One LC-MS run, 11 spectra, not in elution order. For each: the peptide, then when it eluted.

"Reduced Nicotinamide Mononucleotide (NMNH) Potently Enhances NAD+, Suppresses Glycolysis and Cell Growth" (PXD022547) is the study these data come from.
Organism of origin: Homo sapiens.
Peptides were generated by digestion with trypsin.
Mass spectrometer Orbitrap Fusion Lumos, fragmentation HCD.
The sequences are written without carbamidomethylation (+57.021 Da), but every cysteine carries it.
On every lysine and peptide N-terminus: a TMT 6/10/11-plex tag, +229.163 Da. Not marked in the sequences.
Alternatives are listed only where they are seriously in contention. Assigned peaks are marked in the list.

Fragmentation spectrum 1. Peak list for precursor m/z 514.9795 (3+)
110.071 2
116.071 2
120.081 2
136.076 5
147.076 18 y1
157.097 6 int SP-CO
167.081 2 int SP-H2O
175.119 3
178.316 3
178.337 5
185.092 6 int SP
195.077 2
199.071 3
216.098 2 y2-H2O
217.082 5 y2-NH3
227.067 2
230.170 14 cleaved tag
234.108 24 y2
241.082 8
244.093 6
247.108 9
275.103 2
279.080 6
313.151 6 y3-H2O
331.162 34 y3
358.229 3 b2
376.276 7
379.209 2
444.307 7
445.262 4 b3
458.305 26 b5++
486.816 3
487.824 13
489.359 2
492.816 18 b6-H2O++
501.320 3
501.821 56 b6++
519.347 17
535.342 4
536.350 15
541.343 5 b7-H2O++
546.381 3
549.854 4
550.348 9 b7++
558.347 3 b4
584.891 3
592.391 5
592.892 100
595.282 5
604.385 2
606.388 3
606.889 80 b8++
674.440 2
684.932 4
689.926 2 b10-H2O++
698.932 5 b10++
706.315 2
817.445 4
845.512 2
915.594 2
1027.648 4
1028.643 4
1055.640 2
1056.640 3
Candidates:
#1 GASLKSPLPSQ (99%)
Elution time: 46.4 minutes

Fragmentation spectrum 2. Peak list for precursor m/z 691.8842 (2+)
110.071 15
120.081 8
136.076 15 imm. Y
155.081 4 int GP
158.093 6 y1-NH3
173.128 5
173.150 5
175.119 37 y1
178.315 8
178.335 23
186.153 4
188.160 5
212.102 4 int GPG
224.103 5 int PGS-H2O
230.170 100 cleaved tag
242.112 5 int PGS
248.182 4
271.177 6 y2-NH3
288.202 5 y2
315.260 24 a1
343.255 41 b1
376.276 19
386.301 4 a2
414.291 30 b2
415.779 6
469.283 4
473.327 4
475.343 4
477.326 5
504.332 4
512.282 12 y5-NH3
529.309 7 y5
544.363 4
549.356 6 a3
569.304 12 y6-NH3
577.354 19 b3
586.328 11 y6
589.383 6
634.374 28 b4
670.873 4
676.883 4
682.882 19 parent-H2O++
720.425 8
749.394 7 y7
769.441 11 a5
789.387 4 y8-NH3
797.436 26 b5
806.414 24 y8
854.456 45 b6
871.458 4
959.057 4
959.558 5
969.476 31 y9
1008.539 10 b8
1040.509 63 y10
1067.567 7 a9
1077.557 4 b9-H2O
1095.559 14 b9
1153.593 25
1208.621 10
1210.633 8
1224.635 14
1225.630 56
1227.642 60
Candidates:
#1 LAYGYGPGSLR (99%)
Elution time: 51.2 minutes

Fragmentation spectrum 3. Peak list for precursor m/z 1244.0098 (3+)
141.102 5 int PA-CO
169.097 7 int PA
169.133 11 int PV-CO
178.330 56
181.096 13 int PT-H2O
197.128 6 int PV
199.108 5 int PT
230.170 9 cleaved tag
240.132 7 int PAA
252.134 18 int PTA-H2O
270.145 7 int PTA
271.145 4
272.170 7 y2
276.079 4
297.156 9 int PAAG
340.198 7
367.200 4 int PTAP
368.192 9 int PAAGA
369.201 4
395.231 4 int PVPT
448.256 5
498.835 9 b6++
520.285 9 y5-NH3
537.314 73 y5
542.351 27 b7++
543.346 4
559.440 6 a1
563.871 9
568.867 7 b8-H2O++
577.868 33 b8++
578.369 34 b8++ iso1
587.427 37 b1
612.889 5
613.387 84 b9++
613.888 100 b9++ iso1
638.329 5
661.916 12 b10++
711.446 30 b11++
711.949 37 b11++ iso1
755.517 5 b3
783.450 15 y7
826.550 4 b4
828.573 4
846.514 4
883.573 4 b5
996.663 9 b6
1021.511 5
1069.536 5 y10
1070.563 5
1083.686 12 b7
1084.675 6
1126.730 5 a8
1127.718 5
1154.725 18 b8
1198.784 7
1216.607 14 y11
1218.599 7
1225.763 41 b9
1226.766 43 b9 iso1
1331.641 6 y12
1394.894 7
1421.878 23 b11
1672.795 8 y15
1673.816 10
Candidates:
#1 KPAAGLSAAPVPTAPAAGAPLMDFGNDFVPPAPR (99%)
Elution time: 89.8 minutes

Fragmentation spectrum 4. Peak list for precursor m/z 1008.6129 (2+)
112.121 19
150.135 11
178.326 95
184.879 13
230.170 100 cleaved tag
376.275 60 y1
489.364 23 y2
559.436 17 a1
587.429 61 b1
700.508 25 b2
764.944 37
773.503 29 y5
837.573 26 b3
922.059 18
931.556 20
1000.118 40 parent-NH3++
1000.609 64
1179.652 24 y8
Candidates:
#1 KLHYNEGLNIK (99%)
Elution time: 40.6 minutes

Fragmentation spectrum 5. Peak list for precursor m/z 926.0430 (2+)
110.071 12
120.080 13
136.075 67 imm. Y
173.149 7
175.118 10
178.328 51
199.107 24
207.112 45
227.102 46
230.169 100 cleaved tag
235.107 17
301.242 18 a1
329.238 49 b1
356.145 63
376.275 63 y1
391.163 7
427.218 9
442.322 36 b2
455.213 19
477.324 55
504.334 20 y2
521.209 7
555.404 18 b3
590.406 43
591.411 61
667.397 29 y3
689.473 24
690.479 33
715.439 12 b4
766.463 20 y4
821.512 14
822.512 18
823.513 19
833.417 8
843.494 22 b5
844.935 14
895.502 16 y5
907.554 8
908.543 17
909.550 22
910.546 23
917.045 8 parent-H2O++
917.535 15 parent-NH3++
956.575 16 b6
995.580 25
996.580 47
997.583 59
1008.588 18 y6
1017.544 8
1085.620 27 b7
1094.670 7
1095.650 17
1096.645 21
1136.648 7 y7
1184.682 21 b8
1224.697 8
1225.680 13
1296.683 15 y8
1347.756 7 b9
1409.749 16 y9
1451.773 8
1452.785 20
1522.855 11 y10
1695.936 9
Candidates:
#1 VILCQLEVYQK (99%)
Elution time: 75.1 minutes

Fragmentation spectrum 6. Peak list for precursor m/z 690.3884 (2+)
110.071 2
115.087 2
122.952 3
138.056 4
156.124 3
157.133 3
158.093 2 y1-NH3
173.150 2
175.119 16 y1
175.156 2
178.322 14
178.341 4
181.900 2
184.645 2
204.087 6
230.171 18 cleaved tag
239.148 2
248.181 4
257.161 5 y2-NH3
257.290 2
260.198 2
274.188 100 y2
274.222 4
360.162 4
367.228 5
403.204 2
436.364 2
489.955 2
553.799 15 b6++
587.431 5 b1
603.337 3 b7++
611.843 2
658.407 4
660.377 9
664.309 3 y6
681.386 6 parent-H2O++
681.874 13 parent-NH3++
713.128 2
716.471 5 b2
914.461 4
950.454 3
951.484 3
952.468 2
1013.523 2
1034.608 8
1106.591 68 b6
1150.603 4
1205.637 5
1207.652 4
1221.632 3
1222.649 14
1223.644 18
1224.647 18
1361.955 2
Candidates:
#1 KEMSGDVR (85%)
Elution time: 24.3 minutes

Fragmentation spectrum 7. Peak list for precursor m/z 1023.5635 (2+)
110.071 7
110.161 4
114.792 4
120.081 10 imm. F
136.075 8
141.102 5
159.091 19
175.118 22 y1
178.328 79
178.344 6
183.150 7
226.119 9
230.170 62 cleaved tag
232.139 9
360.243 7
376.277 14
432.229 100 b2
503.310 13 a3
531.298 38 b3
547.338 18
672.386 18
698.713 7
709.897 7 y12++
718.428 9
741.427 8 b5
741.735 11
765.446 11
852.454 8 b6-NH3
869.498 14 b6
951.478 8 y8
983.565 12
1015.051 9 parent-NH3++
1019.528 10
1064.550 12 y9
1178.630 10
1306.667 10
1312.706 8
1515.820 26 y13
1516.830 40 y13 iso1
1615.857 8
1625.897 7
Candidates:
#1 SDVPIQLLSATNQFQR (99%)
Elution time: 78.9 minutes

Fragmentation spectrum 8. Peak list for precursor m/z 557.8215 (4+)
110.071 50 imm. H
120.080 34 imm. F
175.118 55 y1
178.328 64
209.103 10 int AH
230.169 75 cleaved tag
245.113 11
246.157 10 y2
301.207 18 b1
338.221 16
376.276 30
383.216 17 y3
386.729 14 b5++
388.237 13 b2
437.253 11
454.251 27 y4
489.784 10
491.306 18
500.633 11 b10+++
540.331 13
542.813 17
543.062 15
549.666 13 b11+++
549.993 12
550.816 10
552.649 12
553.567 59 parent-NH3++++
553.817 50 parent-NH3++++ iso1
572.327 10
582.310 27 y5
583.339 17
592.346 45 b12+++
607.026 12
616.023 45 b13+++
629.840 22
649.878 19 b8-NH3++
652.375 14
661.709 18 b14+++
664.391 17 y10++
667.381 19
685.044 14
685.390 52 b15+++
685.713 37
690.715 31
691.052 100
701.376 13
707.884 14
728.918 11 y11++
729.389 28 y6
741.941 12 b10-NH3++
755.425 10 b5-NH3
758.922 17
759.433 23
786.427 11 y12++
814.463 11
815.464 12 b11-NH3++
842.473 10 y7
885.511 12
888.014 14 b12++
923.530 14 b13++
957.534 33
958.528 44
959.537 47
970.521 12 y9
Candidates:
#1 ASLRDEKGALFQAHAR (99%)
Elution time: 37.3 minutes

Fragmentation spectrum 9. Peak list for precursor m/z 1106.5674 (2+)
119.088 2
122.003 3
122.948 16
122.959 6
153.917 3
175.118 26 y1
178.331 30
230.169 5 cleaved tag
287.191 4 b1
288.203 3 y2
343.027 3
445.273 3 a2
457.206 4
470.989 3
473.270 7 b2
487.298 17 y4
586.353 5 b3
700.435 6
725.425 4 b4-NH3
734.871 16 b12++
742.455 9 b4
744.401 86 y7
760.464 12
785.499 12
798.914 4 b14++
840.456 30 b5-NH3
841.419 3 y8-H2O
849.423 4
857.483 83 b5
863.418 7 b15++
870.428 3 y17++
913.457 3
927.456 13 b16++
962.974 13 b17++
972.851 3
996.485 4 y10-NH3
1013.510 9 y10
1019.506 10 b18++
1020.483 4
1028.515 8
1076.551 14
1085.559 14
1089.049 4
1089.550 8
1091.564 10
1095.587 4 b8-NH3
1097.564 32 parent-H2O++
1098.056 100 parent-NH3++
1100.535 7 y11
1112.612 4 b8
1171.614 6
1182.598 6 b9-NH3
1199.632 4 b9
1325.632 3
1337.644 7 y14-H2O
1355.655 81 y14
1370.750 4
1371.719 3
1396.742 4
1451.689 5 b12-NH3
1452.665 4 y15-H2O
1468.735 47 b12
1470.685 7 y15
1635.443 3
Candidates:
#1 GWLRDPSASPGDAGEQAIR (99%)
Elution time: 48.3 minutes

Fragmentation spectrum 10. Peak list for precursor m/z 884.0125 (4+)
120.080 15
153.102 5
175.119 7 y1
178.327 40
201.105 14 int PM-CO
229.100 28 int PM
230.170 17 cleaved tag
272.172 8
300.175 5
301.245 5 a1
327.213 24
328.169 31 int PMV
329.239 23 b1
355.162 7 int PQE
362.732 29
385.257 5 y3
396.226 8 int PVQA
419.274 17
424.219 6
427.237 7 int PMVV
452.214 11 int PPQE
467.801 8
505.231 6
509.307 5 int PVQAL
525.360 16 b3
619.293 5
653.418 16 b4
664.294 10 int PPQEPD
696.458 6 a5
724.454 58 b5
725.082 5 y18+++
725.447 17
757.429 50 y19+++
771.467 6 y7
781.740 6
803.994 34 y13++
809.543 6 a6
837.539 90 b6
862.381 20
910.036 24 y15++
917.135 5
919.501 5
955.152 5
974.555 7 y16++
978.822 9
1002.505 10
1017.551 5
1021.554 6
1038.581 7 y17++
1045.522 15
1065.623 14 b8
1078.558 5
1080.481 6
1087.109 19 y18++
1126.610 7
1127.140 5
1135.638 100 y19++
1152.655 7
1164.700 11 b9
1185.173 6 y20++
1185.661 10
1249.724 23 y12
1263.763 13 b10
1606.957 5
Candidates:
#1 VPVQALPMVVPPQEPDKPPANVATTLPIR (99%)
Elution time: 88.5 minutes

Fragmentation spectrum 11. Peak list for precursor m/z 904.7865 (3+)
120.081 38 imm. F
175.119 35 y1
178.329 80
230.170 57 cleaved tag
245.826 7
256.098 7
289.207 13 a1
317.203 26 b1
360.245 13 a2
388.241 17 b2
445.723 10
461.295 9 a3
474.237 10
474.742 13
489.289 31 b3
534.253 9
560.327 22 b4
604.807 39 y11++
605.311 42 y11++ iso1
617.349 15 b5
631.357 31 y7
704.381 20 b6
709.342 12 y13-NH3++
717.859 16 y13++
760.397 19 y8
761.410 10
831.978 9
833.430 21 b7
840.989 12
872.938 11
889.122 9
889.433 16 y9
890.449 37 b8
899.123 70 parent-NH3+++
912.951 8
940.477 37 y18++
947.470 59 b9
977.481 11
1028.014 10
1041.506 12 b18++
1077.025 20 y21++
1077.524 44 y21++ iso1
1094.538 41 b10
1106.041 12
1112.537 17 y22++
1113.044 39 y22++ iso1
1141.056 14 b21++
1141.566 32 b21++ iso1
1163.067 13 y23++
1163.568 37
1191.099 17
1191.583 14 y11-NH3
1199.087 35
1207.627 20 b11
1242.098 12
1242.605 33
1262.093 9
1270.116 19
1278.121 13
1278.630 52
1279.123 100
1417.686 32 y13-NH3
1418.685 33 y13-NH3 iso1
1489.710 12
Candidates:
#1 SATAGSEGGFLAPEYREEGAAVASR (99%)
Elution time: 49.6 minutes